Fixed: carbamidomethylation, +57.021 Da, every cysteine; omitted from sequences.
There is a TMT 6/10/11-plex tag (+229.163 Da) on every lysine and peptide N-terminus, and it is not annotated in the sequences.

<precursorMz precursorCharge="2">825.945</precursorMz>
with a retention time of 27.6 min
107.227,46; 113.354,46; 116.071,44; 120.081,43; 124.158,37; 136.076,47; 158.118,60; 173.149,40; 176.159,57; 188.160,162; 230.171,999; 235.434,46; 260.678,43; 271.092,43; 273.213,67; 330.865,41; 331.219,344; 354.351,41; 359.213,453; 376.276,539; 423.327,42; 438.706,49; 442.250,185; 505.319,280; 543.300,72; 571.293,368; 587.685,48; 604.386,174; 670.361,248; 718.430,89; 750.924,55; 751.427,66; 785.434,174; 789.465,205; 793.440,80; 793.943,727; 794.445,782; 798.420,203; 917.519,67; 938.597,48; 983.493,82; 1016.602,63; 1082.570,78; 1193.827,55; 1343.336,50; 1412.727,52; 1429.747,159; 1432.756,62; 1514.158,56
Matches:
1. EM[Oxidation]EVQANVEK: 0.99
PTMs: oxidation on M2
Elemental formula: C64[13C]8H121N15[15N]2O24S
Theoretical neutral mass: 1649.8700 Da
Explained intensity: 75%
Cleavages seen: 8 of 9
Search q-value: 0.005
Protein match: Plexin-A1 (Plxna1, P70206)
Protein positions: 1342-1351
Neutral mass: 1649.875 Da
Stretches of unproven order: M2-E3
Peak identities:
376.276 y1
505.319 y2
604.386 y3
718.430 y4
789.465 y5
917.519 y6
1016.602 y7
359.213 b1
442.250 b2-CH4SO
571.293 b3-CH4SO
670.361 b4-CH4SO
798.420 b5-CH4SO
983.493 b7-CH4SO
1082.570 b8-CH4SO
331.219 a1
793.943 parent-CH4SO++
230.171 cleaved tag
794.445 parent-CH4SO++ M+1

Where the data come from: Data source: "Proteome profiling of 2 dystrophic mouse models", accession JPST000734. The sample under study is from Mus musculus. The sample: strain: C57BL/6 background; material: tibialis anterior muscle; health: mixed: healthy and Duchenne muscular dystrophy models; time: 80 weeks of age; multiplexed genotypes: wild type, mdx, mdx52 (3 mice each); fraction: IEF fraction 33. Proteins were digested with trypsin. Data were collected with HCD fragmentation on Q Exactive.